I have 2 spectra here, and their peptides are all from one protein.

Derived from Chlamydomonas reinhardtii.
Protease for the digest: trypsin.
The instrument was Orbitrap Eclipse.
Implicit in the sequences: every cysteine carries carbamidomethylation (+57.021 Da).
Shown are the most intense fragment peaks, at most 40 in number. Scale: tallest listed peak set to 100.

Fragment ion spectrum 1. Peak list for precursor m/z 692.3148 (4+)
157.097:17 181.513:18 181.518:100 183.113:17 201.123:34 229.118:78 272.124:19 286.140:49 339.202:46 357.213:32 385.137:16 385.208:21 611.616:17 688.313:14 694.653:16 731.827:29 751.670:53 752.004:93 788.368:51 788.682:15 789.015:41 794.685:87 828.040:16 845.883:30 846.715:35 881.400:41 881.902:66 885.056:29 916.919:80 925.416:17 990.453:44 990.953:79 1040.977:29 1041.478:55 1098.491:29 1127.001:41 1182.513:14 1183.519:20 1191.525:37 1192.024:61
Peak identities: 925.416 (y7), 731.827 (y11++), 788.368 (y12++), 845.883 (y13++), 881.400 (y14++), 916.919 (y15++), 611.616 (y15+++), 990.453 (y16++), 1040.977 (y17++), 1098.491 (y18++), 1127.001 (y19++), 751.670 (y19+++), 794.685 (y20+++), 846.715 (y22+++), 885.056 (y23+++), 229.118 (b2), 286.140 (b3), 385.208 (b4), 1191.525 (b12), 1182.513 (y20-H2O++), 201.123 (a2), 357.213 (a4), 157.097 (internal GV), 272.124 (internal DGV), 752.004 (y19+++ M+1), 881.902 (y14++ M+1), 990.953 (y16++ M+1), 1041.478 (y17++ M+1)
Best match: LDGVEGDTFAADLHERDGNTEYWR
Confidence: 99%

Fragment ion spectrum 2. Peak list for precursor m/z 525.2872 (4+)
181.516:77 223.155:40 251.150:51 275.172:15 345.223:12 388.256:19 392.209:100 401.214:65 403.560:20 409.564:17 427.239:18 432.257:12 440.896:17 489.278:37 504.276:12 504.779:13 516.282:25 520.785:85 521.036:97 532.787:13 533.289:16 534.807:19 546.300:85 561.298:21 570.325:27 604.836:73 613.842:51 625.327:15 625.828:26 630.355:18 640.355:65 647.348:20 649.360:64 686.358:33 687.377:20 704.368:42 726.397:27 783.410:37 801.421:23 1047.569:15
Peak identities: 345.223 (y3), 432.257 (y4), 489.278 (y5), 546.300 (y6), 647.348 (y7), 704.368 (y8), 801.421 (y9), 401.214 (y9++), 251.150 (b2), 534.807 (b10++), 570.325 (b11++), 613.842 (b12++), 409.564 (b12+++), 649.360 (b13++), 726.397 (b15++), 686.358 (y8-H2O), 783.410 (y9-H2O), 392.209 (y9-H2O++), 604.836 (b12-H2O++), 640.355 (b13-H2O++), 223.155 (a2), 520.785 (precursor-H2O++++), 521.036 (precursor-NH3++++)
Best match: HLAVGRHPSLASAPGTGGSLGR
Confidence: 99%

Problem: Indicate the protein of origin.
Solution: Uncharacterized protein (CHLRE_06g291850v5, A0A2K3DQB9).

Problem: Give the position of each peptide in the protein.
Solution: LDGVEGDTFAADLHERDGNTEYWR (244-267), HLAVGRHPSLASAPGTGGSLGR (552-573).

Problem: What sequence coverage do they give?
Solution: Covered residues: 46/860 (5%).